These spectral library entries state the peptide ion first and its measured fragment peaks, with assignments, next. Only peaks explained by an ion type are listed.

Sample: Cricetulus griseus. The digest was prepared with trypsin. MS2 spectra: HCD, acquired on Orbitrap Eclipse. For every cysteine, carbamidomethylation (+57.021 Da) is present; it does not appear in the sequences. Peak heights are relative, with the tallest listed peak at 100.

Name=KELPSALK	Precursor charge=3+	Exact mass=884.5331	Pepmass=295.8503
Mass         Int.         ion
129.102      100          y1-H2O
147.112      59           y1
371.228      44           b3
130.086      33           y1-NH3
260.196      26           y2
418.262      21           y4
240.133      17           b2-H2O
353.219      15           b3-H2O
241.115      13           b2-NH3
331.232      13           y3
354.204      12           b3-NH3
242.186      9            y2-H2O
497.307      7            y5-H2O
101.107      5            a1
305.697      5            y6-H2O++
258.162      4            y5++
Posterior probability: 98%

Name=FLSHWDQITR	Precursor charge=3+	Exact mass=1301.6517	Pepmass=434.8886
Mass         Int.         ion
818.412      100          y6
225.097      76           internal SH
233.164      58           a2
478.239      51           y7++
521.756      48           y8++
632.335      47           y5
175.119      31           y1
578.294      29           y9++
276.166      28           y2
517.310      27           y4
500.281      19           y4-NH3
389.248      17           y3
197.103      16           internal SH-CO
411.178      12           internal SHW
159.091      12           imm. W
513.245      10           y8-NH3++
320.172      10           internal LSH-H2O
469.728      9            y7-NH3++
338.182      9            internal LSH
569.790      8            y9-NH3++
801.385      7            y6-NH3
512.748      6            y8-H2O++
526.200      6            internal SHWD
324.146      6            internal HW
207.088      6            internal SH-H2O
261.160      6            b2
215.140      6            internal IT
569.289      5            y9-H2O++
296.150      4            internal HW-CO
Posterior probability: 99%

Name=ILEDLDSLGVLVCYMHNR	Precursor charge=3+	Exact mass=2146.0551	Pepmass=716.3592
Mass         Int.         ion
199.180      100          a2
1092.502     59           y8
979.413      55           y7
227.175      49           b2
880.349      47           y6
1248.606     40           y10
896.443      23           y15++
624.802      18           y10++
175.118      18           y1
960.953      16           y16++
720.323      16           y5
782.365      14           y13++
724.862      14           y12++
951.941      13           y16-H2O++
258.146      12           internal SLG
1191.558     11           y9
426.219      11           y3
471.244      10           b4
838.915      10           y14++
358.160      10           internal LED
356.218      8            b3
Posterior probability: 99%

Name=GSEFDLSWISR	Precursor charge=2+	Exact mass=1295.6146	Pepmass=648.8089
Mass         Int.         ion
876.455      100          y7
1023.521     81           y8
761.429      69           y6
256.092      51           b3-H2O
561.312      44           y4
262.150      27           y2
175.119      25           y1
375.236      22           y3
274.104      21           b3
263.103      20           internal FD
235.107      12           internal FD-CO
159.091      12           imm. W
145.061      10           b2
1152.580     10           y9
201.123      10           internal LS
Posterior probability: 99%

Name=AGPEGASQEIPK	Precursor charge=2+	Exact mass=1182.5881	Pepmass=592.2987
Mass         Int.         ion
528.270      100          y10++
244.165      91           y2
829.439      67           y8
129.101      33           y1-H2O
958.481      27           y9
226.118      22           b3
147.112      21           y1
701.383      19           y6
258.109      19           internal EGA
284.125      18           internal GPE
772.412      17           y7
519.267      13           y10-H2O++
355.161      12           b4
226.154      11           y2-H2O
556.782      11           y11++
130.086      10           y1-NH3
327.166      9            a4
412.181      8            b5
583.293      6            prec-H2O++
552.244      6            b7-H2O
1055.530     5            y10
Posterior probability: 99%